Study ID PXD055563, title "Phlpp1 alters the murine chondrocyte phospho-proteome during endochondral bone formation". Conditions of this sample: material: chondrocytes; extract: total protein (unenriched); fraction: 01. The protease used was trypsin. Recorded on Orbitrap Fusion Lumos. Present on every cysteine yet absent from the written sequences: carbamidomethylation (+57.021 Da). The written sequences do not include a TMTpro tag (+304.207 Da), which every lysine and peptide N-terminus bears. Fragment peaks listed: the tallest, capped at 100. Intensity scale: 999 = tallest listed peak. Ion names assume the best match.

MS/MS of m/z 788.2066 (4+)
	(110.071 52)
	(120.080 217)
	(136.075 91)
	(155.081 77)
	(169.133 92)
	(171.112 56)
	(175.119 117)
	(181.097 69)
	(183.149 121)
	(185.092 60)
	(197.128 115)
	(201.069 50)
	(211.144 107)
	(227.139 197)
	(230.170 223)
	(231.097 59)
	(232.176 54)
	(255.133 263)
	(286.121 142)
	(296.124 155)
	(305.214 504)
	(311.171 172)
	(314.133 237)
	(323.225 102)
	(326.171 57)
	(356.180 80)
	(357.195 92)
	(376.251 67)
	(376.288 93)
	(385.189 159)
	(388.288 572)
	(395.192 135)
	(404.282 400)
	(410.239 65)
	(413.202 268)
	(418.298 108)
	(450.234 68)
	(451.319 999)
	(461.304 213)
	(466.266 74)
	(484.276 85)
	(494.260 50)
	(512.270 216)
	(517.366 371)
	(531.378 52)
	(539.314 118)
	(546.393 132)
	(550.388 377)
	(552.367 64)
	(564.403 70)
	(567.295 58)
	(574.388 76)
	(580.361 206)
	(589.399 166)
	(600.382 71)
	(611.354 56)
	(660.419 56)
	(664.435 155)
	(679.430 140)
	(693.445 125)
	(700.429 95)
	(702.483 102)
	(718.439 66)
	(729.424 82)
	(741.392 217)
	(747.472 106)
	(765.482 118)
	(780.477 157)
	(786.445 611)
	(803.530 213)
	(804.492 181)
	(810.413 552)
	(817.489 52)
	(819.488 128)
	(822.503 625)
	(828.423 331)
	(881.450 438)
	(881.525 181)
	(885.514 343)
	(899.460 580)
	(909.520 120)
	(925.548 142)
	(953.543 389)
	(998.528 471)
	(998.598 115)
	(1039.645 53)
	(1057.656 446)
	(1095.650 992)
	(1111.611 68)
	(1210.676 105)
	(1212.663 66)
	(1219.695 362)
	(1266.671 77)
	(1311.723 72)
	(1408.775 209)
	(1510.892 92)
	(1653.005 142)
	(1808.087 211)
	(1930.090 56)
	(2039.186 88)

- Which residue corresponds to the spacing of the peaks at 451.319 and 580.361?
  A gap of 129.042 fits glutamate (E), residue mass 129.043.

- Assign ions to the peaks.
  451.319 y1 +K, 580.361 y2 +E, 693.445 y3 +L, 909.520 y5 +SE, 1653.005 y9, 2039.186 y13, 539.314 b2 +SF, 741.392 b4 +AM, 828.423 b5 +S, 899.460 b6 +A, 998.528 b7 +V, 1111.611 b8 +I, 1212.663 b9 +T, 1930.090 b13, 810.413 b5-H2O, 881.450 b6-H2O, 589.399 int. GVK, 718.439 int. EGVK, 120.080 imm F, 305.214 whole tag

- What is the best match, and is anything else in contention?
  SFAMSAVITEGVKPTLSELEK
Assignment confidence: 99%
Probable second peptide in the scan: VIFTGMPTDPLVGEQVVVR [z=3] - 175.119 y1, 517.366 b2, 600.382 y5, 664.435 b3, 729.424 y6, 765.482 b4, 786.445 y7, 822.503 b5, 885.514 y8, 953.543 b6, 998.598 y9, 1095.650 y10, 1210.676 y11, 1266.671 b9, 1311.723 y12, 1408.775 y13